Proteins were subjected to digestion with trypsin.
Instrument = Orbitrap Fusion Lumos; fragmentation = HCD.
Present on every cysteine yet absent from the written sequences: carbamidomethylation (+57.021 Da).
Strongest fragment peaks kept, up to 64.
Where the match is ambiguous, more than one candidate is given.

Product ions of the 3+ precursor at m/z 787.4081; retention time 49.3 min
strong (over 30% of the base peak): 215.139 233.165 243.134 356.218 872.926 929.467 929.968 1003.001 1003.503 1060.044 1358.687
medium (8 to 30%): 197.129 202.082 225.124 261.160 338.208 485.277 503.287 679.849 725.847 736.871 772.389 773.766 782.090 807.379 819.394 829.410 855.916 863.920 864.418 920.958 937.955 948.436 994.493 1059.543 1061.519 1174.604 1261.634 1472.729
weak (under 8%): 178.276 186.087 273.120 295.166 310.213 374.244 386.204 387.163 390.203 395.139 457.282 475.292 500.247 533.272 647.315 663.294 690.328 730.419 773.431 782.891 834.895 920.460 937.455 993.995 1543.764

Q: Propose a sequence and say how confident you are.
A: ELLFLSNANPSLLERHCAYL
Est. probability: 99%

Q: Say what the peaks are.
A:
m/z 186.087: internal-NA
m/z 202.082: internal-SN
m/z 215.139: a2
m/z 225.124: b2-H2O
m/z 233.165: internal-LF-CO
m/z 243.134: b2
m/z 261.160: internal-LF
m/z 273.120: internal-SNA
m/z 295.166: y2
m/z 338.208: b3-H2O
m/z 356.218: b3
m/z 374.244: internal-LLF
m/z 386.204: internal-LSNA
m/z 387.163: internal-SNAN
m/z 395.139: internal-CAY
m/z 475.292: a4
m/z 485.277: b4-H2O
m/z 503.287: b4
m/z 663.294: y5
m/z 679.849: y11^2
m/z 736.871: y12^2
m/z 772.389: y13^2
m/z 819.394: y6
m/z 829.410: y14^2
m/z 863.920: y15-H2O^2
m/z 864.418: y15-NH3^2
m/z 872.926: y15^2
m/z 920.460: y16-H2O^2
m/z 920.958: y16-NH3^2
m/z 929.467: y16^2
m/z 929.968: y16^2 iso1
m/z 948.436: y7
m/z 993.995: y17-H2O^2
m/z 994.493: y17-NH3^2
m/z 1003.001: y17^2
m/z 1003.503: y17^2 iso1
m/z 1059.543: y18^2
m/z 1060.044: y18^2 iso1
m/z 1061.519: y8
m/z 1174.604: y9
m/z 1261.634: y10
m/z 1358.687: y11
m/z 1472.729: y12
m/z 1543.764: y13